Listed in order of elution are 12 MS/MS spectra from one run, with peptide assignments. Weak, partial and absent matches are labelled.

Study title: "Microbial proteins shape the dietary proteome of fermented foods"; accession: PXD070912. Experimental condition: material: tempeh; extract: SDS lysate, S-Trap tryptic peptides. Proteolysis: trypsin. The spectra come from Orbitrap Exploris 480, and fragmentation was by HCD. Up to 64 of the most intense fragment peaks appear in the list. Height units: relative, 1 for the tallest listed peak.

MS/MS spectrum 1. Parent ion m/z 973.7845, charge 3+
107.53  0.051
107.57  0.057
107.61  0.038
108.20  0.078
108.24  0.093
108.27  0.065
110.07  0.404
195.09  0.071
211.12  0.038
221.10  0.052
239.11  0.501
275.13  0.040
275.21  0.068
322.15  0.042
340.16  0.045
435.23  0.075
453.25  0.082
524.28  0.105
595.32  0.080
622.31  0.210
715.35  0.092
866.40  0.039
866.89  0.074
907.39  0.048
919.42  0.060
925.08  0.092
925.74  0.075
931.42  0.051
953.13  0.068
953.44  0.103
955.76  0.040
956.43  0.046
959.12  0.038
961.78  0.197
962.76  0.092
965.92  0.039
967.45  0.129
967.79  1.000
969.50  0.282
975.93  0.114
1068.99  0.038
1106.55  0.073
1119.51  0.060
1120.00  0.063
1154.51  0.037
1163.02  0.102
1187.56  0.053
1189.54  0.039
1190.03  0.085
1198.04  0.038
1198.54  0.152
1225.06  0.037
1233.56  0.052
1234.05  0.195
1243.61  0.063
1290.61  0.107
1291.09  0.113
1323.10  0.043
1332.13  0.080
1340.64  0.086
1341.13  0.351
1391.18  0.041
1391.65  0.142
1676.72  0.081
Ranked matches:
1. HTTIAASTSTTDTSDAN(deam)HHPTTEHEKK (prob. 95%)
Mass error: +1.3 ppm; Share of listed intensity explained: 74%; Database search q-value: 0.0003
Fragment annotation: 275.21 is y2; 969.50 is y8; 1106.55 is y9; 1243.61 is y10; 622.31 is y10^2; 715.35 is y12^2; 866.89 is y15^2; 1068.99 is y19^2; 1119.51 is y20^2; 1163.02 is y21^2; 1198.54 is y22^2; 1234.05 is y23^2; 1290.61 is y24^2; 1341.13 is y25^2; 1391.65 is y26^2; 239.11 is b2; 340.16 is b3; 453.25 is b4; 524.28 is b5; 595.32 is b6; 1187.56 is b12; 1676.72 is b17; 907.39 is b18^2; 975.93 is b19^2; 1190.03 is b23^2; 1340.64 is y11-H2O; 965.92 is y17-H2O^2; 1154.51 is y21-NH3^2; 1189.54 is y22-H2O^2; 1225.06 is y23-H2O^2; 1332.13 is y25-H2O^2; 221.10 is b2-H2O; 322.15 is b3-H2O; 435.23 is b4-H2O; 211.12 is a2; 967.79 is precursor-H2O^3; 275.13 is HH internal; 110.07 is imm. H

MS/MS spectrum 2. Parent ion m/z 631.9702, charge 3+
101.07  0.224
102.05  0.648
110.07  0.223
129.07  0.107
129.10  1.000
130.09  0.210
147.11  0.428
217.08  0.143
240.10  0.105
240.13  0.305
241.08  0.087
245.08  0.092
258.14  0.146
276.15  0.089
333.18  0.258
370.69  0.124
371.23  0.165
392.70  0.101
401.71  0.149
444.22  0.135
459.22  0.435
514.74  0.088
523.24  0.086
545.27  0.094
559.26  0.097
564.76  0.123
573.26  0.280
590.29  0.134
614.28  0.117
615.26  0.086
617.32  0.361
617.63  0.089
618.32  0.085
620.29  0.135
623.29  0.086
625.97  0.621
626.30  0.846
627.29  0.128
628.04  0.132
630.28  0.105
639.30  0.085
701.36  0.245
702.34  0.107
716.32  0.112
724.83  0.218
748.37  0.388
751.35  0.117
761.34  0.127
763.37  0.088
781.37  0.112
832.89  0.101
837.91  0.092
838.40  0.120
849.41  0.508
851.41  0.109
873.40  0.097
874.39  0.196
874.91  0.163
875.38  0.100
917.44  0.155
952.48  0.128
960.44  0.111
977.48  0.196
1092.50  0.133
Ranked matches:
1. GRTEEKTN(deam)QTMGNIGEK (prob. 99%)
Mass error: -0.5 ppm; Share of listed intensity explained: 70%; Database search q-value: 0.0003
Fragment annotation: 147.11 is y1; 276.15 is y2; 333.18 is y3; 617.32 is y6; 748.37 is y7; 849.41 is y8; 977.48 is y9; 1092.50 is y10; 444.22 is b4; 573.26 is b5; 701.36 is b6; 401.71 is b7^2; 917.44 is b8; 459.22 is b8^2; 523.24 is b9^2; 639.30 is b11^2; 724.83 is b13^2; 781.37 is b14^2; 874.39 is b16^2; 129.10 is y1-H2O; 130.09 is y1-NH3; 258.14 is y2-H2O; 960.44 is y9-NH3; 392.70 is b7-H2O^2; 514.74 is b9-NH3^2; 564.76 is b10-H2O^2; 716.32 is b13-NH3^2; 545.27 is a5; 625.97 is precursor-H2O^3; 626.30 is precursor-NH3^3; 217.08 is TN(deam) internal; 101.07 is imm. Q; 102.05 is imm. E

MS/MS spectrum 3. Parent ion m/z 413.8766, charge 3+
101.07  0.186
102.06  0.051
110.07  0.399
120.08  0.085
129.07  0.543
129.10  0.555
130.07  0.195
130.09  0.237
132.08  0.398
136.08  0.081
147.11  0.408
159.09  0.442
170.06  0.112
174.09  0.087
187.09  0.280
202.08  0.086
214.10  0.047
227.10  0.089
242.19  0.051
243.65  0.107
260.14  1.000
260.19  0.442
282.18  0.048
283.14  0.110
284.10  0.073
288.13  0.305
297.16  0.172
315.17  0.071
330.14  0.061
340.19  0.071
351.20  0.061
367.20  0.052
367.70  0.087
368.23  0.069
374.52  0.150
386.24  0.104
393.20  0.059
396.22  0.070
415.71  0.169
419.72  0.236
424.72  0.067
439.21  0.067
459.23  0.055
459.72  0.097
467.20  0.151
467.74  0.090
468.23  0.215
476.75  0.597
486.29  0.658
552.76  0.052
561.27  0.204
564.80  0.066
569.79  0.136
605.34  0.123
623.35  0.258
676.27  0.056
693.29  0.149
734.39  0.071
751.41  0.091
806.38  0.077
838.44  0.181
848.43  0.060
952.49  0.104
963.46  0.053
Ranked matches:
1. TWNSQHPELK (prob. 99%)
Mass error: +2.9 ppm; Share of listed intensity explained: 68%; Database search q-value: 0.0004
Fragment annotation: 147.11 is y1; 260.19 is y2; 486.29 is y4; 243.65 is y4^2; 623.35 is y5; 751.41 is y6; 838.44 is y7; 419.72 is y7^2; 952.49 is y8; 476.75 is y8^2; 569.79 is y9^2; 288.13 is b2; 129.10 is y1-H2O; 130.09 is y1-NH3; 242.19 is y2-H2O; 605.34 is y5-H2O; 734.39 is y6-NH3; 367.20 is y6-H2O^2; 367.70 is y6-NH3^2; 467.74 is y8-H2O^2; 468.23 is y8-NH3^2; 561.27 is y9-NH3^2; 260.14 is a2; 174.09 is NS-CO internal; 202.08 is NS internal; 227.10 is PE internal; 330.14 is NSQ internal; 340.19 is PEL internal; 467.20 is NSQH internal; 101.07 is imm. Q; 102.06 is imm. E; 110.07 is imm. H; 159.09 is imm. W

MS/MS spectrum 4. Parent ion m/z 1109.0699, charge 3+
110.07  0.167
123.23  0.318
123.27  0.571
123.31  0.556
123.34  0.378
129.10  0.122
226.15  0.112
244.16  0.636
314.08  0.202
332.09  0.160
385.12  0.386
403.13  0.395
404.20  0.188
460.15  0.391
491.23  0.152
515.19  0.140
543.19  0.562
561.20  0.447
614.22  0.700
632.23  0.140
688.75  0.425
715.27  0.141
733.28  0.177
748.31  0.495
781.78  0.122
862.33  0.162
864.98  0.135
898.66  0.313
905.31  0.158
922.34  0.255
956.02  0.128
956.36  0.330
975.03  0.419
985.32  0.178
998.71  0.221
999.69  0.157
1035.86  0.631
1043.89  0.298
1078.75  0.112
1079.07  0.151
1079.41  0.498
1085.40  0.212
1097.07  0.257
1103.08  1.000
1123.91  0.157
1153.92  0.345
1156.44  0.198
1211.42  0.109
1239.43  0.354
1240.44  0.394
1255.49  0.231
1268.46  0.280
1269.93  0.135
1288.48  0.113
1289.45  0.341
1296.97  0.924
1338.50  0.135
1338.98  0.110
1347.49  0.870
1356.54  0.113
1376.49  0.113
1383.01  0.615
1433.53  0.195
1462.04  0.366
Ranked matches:
1. C(pyrocam)TSAGTATGGGDHVTC(cam)SC(cam)GEHC(cam)GC(cam)NPC(cam)SC(cam)PK (prob. 70%)
2. other (prob. 30%)
Fragment annotation: 244.16 is y2; 404.20 is y3; 491.23 is y4; 748.31 is y6; 1079.41 is y9; 1239.43 is y10; 1376.49 is y11; 688.75 is y11^2; 781.78 is y13^2; 905.31 is y15^2; 985.32 is y16^2; 1035.86 is y17^2; 1085.40 is y18^2; 1153.92 is y19^2; 1211.42 is y20^2; 1268.46 is y22^2; 1296.97 is y23^2; 1347.49 is y24^2; 1383.01 is y25^2; 1433.53 is y26^2; 1462.04 is y27^2; 998.71 is y28^3; 332.09 is b3; 403.13 is b4; 460.15 is b5; 561.20 is b6; 632.23 is b7; 733.28 is b8; 1156.44 is b13; 1255.49 is b14; 1356.54 is b15; 1043.89 is b21^2; 1123.91 is b22^2; 1289.45 is b25^2; 129.10 is y1-H2O; 226.15 is y2-H2O; 1338.50 is y24-H2O^2; 1338.98 is y24-NH3^2; 314.08 is b3-H2O; 385.12 is b4-H2O; 543.19 is b6-H2O; 614.22 is b7-H2O; 715.27 is b8-H2O; 1103.08 is precursor-H2O^3; 110.07 is imm. H; 1240.44 is y10 M+1

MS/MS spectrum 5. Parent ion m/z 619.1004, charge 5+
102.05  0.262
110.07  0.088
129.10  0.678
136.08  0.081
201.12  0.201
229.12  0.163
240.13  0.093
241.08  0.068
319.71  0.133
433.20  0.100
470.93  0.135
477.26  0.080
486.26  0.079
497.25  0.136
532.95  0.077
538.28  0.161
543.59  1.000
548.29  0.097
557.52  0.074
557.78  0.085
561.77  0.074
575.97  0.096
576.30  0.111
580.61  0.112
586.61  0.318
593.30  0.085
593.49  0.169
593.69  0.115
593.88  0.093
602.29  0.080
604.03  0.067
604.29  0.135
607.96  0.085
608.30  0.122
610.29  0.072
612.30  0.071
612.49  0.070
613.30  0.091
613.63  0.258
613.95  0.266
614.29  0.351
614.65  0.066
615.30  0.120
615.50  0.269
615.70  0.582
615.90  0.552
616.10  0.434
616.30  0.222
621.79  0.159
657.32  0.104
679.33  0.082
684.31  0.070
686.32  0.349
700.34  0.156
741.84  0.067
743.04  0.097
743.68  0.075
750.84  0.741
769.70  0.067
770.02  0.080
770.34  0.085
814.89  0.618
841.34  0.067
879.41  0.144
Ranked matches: not identified

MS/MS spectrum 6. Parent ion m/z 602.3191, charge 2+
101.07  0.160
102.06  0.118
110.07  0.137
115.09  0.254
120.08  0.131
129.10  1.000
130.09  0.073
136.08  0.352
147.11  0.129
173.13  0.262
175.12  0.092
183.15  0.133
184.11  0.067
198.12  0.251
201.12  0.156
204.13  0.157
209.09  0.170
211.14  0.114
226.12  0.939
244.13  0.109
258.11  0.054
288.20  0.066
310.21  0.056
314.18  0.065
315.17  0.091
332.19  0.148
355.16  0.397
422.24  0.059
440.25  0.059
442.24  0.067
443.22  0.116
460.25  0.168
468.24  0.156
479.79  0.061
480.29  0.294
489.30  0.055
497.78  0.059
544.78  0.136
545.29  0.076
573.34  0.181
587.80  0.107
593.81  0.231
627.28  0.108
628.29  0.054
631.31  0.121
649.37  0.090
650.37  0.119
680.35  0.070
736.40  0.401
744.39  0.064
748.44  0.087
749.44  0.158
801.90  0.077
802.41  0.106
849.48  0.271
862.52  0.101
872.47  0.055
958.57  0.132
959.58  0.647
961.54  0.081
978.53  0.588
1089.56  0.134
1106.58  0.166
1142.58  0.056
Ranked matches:
1. PQEIYIQQGK (prob. 99%)
Mass error: -4.9 ppm; Share of listed intensity explained: 61%; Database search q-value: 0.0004
Fragment annotation: 147.11 is y1; 204.13 is y2; 332.19 is y3; 460.25 is y4; 573.34 is y5; 736.40 is y6; 849.48 is y7; 978.53 is y8; 1106.58 is y9; 226.12 is b2; 355.16 is b3; 468.24 is b4; 631.31 is b5; 744.39 is b6; 129.10 is y1-H2O; 130.09 is y1-NH3; 314.18 is y3-H2O; 315.17 is y3-NH3; 442.24 is y4-H2O; 443.22 is y4-NH3; 1089.56 is y9-NH3; 209.09 is b2-NH3; 198.12 is a2; 440.25 is a4; 593.81 is precursor-NH3^2; 258.11 is QE internal; 101.07 is imm. Q; 102.06 is imm. E; 136.08 is imm. Y

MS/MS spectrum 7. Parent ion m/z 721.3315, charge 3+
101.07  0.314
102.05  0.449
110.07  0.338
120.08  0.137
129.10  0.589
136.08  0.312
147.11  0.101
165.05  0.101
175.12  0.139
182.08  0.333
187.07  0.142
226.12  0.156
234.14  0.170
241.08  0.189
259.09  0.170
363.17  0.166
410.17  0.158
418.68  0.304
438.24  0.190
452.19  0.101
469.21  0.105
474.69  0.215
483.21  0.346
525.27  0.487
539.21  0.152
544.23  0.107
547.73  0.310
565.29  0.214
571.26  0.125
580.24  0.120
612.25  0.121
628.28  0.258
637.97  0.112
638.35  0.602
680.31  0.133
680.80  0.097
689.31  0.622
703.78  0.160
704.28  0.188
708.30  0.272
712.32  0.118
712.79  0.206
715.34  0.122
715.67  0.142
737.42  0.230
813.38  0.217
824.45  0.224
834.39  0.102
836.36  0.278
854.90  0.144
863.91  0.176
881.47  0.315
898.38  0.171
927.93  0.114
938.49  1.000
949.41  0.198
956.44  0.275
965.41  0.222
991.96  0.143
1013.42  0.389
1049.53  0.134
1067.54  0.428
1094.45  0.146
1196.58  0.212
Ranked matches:
1. Q(deam)GQHQQQEEEGGSVLSGFSK at M+1 (prob. 90%)
Share of listed intensity explained: 66%
Fragment annotation: 147.11 is y1; 234.14 is y2; 438.24 is y4; 525.27 is y5; 638.35 is y6; 737.42 is y7; 824.45 is y8; 881.47 is y9; 938.49 is y10; 1067.54 is y11; 1196.58 is y12; 187.07 is b2; 452.19 is b4; 580.24 is b5; 708.30 is b6; 836.36 is b7; 418.68 is b7^2; 965.41 is b8; 483.21 is b8^2; 1094.45 is b9; 547.73 is b9^2; 612.25 is b10^2; 712.79 is b13^2; 129.10 is y1-H2O; 1049.53 is y11-H2O; 410.17 is b7-NH3^2; 474.69 is b8-NH3^2; 539.21 is b9-NH3^2; 703.78 is b13-H2O^2; 102.05 is a1; 680.31 is a6; 241.08 is EE-H2O internal; 259.09 is EE internal; 101.07 is imm. Q; 110.07 is imm. H; 120.08 is imm. F; 704.28 is b13-H2O^2 M+1

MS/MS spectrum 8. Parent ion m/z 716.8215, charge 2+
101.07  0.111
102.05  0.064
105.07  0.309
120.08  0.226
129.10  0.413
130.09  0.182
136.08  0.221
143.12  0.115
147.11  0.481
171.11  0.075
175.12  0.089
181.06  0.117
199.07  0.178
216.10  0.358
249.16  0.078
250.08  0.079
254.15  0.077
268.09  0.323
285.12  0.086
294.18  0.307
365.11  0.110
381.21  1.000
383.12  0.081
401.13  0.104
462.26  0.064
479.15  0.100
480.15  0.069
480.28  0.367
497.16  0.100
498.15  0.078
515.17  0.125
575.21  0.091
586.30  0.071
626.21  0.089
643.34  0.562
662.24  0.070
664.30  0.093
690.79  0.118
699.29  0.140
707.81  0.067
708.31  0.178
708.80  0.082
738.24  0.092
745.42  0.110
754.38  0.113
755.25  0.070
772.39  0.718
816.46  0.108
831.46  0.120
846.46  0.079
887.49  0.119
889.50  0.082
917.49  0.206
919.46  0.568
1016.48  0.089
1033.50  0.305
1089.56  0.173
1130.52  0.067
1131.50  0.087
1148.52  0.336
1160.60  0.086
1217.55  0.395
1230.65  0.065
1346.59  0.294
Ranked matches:
1. SQS(-h2o)DNFEYVSFK (prob. 90%)
Mass error: -1.5 ppm; Share of listed intensity explained: 68%; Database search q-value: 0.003
Fragment annotation: 147.11 is y1; 294.18 is y2; 381.21 is y3; 480.28 is y4; 643.34 is y5; 772.39 is y6; 919.46 is y7; 1033.50 is y8; 1148.52 is y9; 1217.55 is y10; 216.10 is b2; 285.12 is b3; 129.10 is y1-H2O; 130.09 is y1-NH3; 754.38 is y6-H2O; 1016.48 is y8-NH3; 1130.52 is y9-H2O; 1131.50 is y9-NH3; 664.30 is y11-H2O^2; 199.07 is b2-NH3; 268.09 is b3-NH3; 383.12 is b4-NH3; 497.16 is b5-NH3; 707.81 is precursor-H2O^2; 708.31 is precursor-NH3^2; 101.07 is imm. Q; 102.05 is imm. E; 120.08 is imm. F; 136.08 is imm. Y

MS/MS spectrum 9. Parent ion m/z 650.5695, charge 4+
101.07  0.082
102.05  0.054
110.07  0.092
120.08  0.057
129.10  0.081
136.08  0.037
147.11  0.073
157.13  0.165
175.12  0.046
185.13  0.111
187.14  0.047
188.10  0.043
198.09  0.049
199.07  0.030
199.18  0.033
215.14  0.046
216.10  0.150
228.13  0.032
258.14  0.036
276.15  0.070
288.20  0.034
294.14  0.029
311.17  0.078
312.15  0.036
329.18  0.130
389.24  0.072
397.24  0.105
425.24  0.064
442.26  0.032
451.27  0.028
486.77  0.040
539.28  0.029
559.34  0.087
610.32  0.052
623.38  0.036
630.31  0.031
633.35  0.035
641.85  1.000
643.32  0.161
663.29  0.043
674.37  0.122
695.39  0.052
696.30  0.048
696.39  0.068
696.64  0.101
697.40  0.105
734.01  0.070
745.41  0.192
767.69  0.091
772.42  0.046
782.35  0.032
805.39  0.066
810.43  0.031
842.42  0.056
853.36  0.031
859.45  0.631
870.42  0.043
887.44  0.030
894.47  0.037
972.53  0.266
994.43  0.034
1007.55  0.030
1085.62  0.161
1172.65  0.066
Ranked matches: not identified

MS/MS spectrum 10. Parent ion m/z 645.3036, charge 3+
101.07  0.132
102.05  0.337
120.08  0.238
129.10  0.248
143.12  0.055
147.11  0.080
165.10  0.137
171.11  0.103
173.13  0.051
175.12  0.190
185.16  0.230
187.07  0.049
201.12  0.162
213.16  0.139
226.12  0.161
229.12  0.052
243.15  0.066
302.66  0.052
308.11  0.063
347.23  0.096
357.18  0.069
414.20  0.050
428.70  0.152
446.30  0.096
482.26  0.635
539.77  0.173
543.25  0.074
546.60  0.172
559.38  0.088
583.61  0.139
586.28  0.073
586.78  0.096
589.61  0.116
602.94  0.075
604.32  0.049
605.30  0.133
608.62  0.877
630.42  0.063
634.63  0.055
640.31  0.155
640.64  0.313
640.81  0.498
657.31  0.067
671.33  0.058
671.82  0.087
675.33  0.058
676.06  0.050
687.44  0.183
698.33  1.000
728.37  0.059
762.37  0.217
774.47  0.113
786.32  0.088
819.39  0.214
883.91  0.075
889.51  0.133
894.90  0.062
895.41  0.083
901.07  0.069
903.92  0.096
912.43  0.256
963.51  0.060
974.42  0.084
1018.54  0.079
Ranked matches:
1. N(deam)LQGENEEEDSGAIVTVK at M+1 (prob. 85%)
2. other (prob. 15%)
Share of listed intensity explained: 21%
Fragment annotation: 147.11 is y1; 347.23 is y3; 446.30 is y4; 559.38 is y5; 630.42 is y6; 687.44 is y7; 774.47 is y8; 889.51 is y9; 1018.54 is y10; 229.12 is b2; 357.18 is b3; 414.20 is b4; 543.25 is b5; 786.32 is b7; 129.10 is y1-H2O; 201.12 is a2; 101.07 is imm. Q; 102.05 is imm. E

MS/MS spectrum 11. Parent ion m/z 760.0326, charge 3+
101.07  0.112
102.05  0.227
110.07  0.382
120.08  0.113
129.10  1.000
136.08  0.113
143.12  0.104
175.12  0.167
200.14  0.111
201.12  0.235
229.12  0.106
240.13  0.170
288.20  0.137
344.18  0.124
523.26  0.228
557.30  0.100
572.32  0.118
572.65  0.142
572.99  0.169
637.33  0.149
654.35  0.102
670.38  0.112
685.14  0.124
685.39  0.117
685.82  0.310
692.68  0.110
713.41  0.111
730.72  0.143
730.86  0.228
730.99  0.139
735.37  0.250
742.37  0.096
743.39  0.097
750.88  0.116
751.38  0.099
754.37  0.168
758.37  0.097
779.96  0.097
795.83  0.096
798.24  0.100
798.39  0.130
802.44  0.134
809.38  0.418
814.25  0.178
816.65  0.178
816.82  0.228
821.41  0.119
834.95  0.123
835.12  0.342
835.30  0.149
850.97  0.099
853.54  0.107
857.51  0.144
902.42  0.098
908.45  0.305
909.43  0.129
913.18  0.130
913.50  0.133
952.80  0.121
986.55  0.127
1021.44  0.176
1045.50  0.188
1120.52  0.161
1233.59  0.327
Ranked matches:
1. RIEC(cam)PSYDVIHVGN(deam)GYEIR (prob. 75%)
2. other (prob. 25%)
Fragment annotation: 175.12 is y1; 288.20 is y2; 637.33 is y5; 809.38 is y7; 908.45 is y8; 1045.50 is y9; 523.26 is y9^2; 1021.44 is b8; 1120.52 is b9; 1233.59 is b10; 685.82 is b11^2; 735.37 is b12^2; 102.05 is imm. E; 110.07 is imm. H; 136.08 is imm. Y

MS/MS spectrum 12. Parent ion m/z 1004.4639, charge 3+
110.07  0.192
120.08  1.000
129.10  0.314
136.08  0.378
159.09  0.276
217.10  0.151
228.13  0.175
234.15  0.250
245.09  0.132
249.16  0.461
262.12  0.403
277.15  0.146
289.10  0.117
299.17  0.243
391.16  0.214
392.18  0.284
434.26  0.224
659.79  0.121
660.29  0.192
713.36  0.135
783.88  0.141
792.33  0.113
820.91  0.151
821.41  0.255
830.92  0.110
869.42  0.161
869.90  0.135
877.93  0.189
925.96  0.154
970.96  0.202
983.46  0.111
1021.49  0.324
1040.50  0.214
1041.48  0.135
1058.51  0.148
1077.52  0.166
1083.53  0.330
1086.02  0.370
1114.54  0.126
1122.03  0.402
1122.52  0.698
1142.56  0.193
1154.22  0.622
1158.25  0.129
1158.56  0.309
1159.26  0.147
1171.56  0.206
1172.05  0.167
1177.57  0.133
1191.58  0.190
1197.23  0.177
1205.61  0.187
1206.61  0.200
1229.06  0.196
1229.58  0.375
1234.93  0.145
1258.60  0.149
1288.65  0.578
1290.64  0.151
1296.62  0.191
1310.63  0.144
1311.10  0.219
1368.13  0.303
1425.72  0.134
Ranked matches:
1. IYDYDVYNDLGNPDHGENFARPILGGS (prob. 90%)
Mass error: -1.1 ppm; Share of listed intensity explained: 36%; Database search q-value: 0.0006
Fragment annotation: 783.88 is y15^2; 869.42 is y17^2; 925.96 is y18^2; 983.46 is y19^2; 1040.50 is y20^2; 1122.03 is y21^2; 1171.56 is y22^2; 1229.06 is y23^2; 1368.13 is y25^2; 277.15 is b2; 392.18 is b3; 249.16 is a2; 228.13 is LGG internal; 391.16 is ENF internal; 110.07 is imm. H; 120.08 is imm. F; 136.08 is imm. Y; 1122.52 is y21^2 M+1